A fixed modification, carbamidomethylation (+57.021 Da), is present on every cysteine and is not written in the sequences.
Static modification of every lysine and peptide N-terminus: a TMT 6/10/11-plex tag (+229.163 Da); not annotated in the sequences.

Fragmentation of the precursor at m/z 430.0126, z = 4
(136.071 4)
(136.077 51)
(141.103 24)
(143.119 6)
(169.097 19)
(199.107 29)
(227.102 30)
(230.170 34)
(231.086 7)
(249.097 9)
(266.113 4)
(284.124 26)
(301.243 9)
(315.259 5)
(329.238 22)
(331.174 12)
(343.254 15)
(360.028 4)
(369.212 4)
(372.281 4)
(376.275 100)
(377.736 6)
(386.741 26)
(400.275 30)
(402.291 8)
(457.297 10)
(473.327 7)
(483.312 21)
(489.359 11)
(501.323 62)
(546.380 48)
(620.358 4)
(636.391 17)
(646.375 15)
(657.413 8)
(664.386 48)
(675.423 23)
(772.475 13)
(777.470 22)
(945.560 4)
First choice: VATYLPAPEGLK (0.99)
Elemental formula: C75[13C]8H135N15[15N]2O21
Matched intensity: 89%
Protein match: Tenascin (Tnc, Q80YX1)
Protein's organism: Mus musculus
Observed mass: 1716.021 Da
Residues whose order the peaks leave open: P6-A7
Ions assigned:
  376.275 y1
  501.323 b3
  136.077 imm(Y)
  664.386 b4
  546.380 y3
  230.170 intact tag
  400.275 b2
  227.102 int PE
  199.107 int PE-CO
  386.741 y5 2+
  284.124 int PEG
  141.103 int PA-CO
  675.423 y4
  329.238 b1
  777.470 b5
  483.312 b3-H2O
  169.097 int PA
  636.391 a4
  646.375 b4-H2O
  772.475 y5
  489.359 y2
  301.243 a1
  657.413 y4-H2O
  473.327 a3
  377.736 y5-H2O 2+
  945.560 b7
  372.281 a2
  266.113 int PEG-H2O

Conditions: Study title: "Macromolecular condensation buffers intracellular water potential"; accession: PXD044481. The sample was taken from Mus musculus. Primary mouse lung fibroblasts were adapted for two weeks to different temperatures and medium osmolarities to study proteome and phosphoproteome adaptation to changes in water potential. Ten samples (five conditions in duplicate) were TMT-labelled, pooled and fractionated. Sample conditions: material: primary lung fibroblasts; tmt channels: control, hypoosmotic, hyperosmotic, low temperature, high temperature (duplicates) mixed in one run. Proteins were subjected to digestion with trypsin. Which instrument and fragmentation? Q Exactive and HCD.